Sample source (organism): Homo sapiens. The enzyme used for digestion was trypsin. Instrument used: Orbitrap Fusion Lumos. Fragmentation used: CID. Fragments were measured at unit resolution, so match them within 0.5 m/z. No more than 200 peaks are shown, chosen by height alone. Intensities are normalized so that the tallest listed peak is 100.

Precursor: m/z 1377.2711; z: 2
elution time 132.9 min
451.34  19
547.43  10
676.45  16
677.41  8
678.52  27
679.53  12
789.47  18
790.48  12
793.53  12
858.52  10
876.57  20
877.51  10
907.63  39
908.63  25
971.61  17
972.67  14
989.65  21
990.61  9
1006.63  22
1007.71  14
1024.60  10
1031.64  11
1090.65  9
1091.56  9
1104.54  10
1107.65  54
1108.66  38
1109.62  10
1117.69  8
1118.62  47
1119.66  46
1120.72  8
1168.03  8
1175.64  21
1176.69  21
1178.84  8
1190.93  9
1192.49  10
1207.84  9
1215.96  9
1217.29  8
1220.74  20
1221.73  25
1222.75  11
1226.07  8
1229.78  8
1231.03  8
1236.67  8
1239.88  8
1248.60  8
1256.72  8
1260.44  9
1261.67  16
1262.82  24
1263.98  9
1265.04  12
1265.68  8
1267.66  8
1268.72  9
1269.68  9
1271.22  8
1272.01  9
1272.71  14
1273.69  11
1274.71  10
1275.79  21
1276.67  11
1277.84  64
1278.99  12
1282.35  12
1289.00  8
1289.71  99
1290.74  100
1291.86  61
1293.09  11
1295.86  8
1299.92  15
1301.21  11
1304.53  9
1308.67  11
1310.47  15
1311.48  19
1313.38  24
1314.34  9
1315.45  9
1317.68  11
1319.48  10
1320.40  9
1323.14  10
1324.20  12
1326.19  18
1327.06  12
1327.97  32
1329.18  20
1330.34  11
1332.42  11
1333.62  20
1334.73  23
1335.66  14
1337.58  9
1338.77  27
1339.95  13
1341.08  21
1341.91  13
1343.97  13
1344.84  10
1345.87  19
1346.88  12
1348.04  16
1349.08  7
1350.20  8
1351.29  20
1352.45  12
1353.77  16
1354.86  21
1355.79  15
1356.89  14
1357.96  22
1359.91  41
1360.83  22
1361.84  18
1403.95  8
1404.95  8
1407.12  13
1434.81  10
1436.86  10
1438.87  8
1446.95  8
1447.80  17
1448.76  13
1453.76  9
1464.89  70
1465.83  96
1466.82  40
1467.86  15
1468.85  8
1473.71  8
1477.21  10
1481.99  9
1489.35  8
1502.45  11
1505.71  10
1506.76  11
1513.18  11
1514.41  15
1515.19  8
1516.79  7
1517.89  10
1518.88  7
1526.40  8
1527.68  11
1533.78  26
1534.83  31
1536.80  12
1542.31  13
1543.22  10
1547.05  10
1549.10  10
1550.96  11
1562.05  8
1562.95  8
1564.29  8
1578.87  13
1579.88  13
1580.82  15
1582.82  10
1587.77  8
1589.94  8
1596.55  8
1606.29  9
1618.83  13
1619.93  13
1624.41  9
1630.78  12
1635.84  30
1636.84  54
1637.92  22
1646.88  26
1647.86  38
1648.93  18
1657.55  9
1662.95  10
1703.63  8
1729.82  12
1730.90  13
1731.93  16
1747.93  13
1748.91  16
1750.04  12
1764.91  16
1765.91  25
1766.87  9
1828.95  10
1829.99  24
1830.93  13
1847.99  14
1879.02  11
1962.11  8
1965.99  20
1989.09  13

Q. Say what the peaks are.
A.
m/z 451.34: y1 +K(+304.21)
m/z 678.52: y3 +NL
m/z 793.53: y4 +D
m/z 907.63: y5 +N
m/z 1006.63: y6 +V
m/z 1107.65: y7 +T
m/z 1220.74: y8 +L
m/z 1464.89: y10 +PF
m/z 1578.87: y11 +N
m/z 1635.84: y12 +G
m/z 1764.91: y13 +E
m/z 676.45: b3 +(+304.21)-LEE
m/z 789.47: b4 +L
m/z 876.57: b5 +S
m/z 989.65: b6 +L
m/z 1118.62: b7 +E
m/z 1175.64: b8 +G
m/z 1289.71: b9 +N
m/z 1533.78: b11 +PF
m/z 1646.88: b12 +L
m/z 1747.93: b13 +T
m/z 1446.95: y10-H2O
m/z 1447.80: y10-NH3
m/z 858.52: b5-H2O
m/z 971.61: b6-H2O
m/z 1272.71: b9-NH3
m/z 1516.79: b11-NH3
m/z 1829.99: b14-NH3
m/z 547.43: b2 or y2-NH3
m/z 1090.65: a7 or y7-NH3
m/z 677.41: b3 iso1
m/z 679.53: y3 iso1
m/z 877.51: b5 iso1
m/z 908.63: y5 iso1
m/z 990.61: b6 iso1
m/z 1007.71: y6 iso1
m/z 1108.66: y7 iso1
m/z 1273.69: b9-NH3 iso1
m/z 1290.74: b9 iso1
m/z 1448.76: y10-NH3 iso1
m/z 1534.83: b11 iso1
m/z 1579.88: y11 iso1
m/z 1748.91: b13 iso1
m/z 1830.93: b14-NH3 iso1

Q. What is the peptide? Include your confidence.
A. (+304.21)-LEELSLEGNPFLTVNDNLK(+304.21) [90%]

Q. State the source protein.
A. Leucine-rich repeat and WD repeat-containing protein 1 (LRWD1, Q9UFC0), residues 93 to 111.

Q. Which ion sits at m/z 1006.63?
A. The peak at m/z 1006.63 is assigned to y6, which represents the last 6 residues (VNDNLK), charge 1+.

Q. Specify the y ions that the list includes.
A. y1, y3, y4, y5, y6, y7, y8, y10, y11, y12 and y13.

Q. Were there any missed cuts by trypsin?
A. Zero missed sites.